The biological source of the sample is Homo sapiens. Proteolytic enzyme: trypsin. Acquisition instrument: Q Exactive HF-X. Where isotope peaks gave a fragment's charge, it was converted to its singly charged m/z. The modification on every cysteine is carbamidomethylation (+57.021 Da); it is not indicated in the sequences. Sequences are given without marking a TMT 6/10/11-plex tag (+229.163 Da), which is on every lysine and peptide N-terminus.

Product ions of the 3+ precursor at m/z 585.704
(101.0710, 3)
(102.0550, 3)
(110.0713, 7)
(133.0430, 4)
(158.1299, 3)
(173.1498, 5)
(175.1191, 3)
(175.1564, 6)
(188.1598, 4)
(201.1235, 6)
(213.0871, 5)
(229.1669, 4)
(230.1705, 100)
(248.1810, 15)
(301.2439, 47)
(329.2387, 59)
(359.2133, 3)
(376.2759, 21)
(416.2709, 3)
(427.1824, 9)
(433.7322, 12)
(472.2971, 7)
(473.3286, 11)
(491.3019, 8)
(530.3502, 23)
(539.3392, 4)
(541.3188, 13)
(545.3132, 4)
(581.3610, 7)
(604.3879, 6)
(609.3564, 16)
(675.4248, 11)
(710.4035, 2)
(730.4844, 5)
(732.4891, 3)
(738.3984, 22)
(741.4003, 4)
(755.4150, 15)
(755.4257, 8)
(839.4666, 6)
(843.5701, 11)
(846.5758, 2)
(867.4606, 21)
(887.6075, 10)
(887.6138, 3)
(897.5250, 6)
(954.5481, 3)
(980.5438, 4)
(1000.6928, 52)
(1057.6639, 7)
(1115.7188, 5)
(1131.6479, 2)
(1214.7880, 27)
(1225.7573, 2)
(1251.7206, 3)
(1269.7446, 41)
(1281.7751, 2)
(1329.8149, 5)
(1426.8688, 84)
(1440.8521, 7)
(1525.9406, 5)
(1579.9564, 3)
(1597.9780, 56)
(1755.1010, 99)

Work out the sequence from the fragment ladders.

With a charge of 3+, the precursor at m/z 585.704 amounts to 1754.090 Da as a neutral molecule.

The y ions, taken from the C-terminus, build up from water plus a proton (19.018):
y1 376.2759: +357.2581 = K(+229.16)
y2 473.3286: +97.0527 = P
y3 530.3502: +57.0216 = G
y4 887.6075: +357.2573 = K(+229.16)
y5 1000.6928: +113.0853 = L/I
y6 1115.7188: +115.0260 = D
y7 1214.7880: +99.0692 = V
y8 1329.8149: +115.0269 = D
y9 1426.8688: +97.0539 = P
The gap from the last y ion to the whole peptide (MH+) is 328.23, which corresponds to V with the terminal +229.16

Beginning at a proton (1.007), read the b ions from the N-terminus:
b1 329.2387: +328.2314 = V with the terminal +229.16
b3 541.3188: +212.0801 = possibly D + P (order not shown)
b5 755.4150: +214.0962 = possibly D + V (order not shown)
b7 1225.7573: +470.3423 = possibly K(+229.16) + L/I (order not shown)
MH+ - H2O - last b ion: 511.33 = a gap (residues unknown)

Assigned peptide VPDVDIKGPK, theoretical mass 1754.091 Da. The masses do not tell L from I, so that choice is not read from the ladders.

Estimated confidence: 0.99
Marked peaks: 376.2759 [y1]; 473.3286 [y2]; 530.3502 [y3]; 887.6075 [y4]; 1000.6928 [y5]; 1115.7188 [y6]; 1214.7880 [y7]; 1329.8149 [y8]; 1426.8688 [y9]; 329.2387 [b1]; 541.3188 [b3]; 755.4150 [b5]; 1225.7573 [b7]; 301.2439 [a1]; 1755.1010 [prec]; 427.1824 [int(PDVD)]; 897.5250 [int(PDVDIK)]; 230.1705 [cleaved tag]